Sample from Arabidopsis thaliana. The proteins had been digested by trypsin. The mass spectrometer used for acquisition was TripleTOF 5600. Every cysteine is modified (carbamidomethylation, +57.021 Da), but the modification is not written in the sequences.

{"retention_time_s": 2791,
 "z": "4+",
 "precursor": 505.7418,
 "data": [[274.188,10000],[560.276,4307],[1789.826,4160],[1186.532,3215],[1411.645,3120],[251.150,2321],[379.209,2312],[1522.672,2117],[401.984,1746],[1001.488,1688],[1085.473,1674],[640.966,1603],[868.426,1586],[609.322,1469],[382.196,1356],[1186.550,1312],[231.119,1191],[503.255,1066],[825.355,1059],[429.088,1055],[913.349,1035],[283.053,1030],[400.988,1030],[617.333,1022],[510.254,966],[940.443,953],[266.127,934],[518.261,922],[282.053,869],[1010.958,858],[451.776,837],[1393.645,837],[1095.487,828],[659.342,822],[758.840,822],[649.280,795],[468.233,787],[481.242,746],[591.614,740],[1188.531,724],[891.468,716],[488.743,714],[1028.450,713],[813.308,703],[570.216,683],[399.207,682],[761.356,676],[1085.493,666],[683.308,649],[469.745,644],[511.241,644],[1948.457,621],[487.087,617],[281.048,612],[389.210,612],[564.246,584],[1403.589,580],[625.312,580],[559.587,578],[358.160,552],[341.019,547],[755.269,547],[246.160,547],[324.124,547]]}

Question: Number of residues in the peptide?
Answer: Peptide length = 18 residues.

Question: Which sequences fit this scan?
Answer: {"VMIHQPQTGCGGHVEDVR": 0.99}

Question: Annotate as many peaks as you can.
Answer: b2 (231.119); IH internal (251.150); HQ internal (266.127); y2 (274.188); IHQ internal (379.209); y3 (389.210); b8²⁺ (468.233); y4 (518.261); y15³⁺ (559.587); b5 (609.322); y5 (617.333); y17³⁺ (640.966); y12-NH3²⁺ (649.280); y14-H2O²⁺ (761.356); y8 (868.426); y9 (1028.450); y10 (1085.473); y11 (1186.532); y13-H2O (1393.645); y13 (1411.645); y14-NH3 (1522.672); y16 (1789.826)

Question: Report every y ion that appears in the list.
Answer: y2, y3, y4, y5, y8, y9, y10, y11, y13, y15, y16 and y17.

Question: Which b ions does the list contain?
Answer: b2, b5 and b8.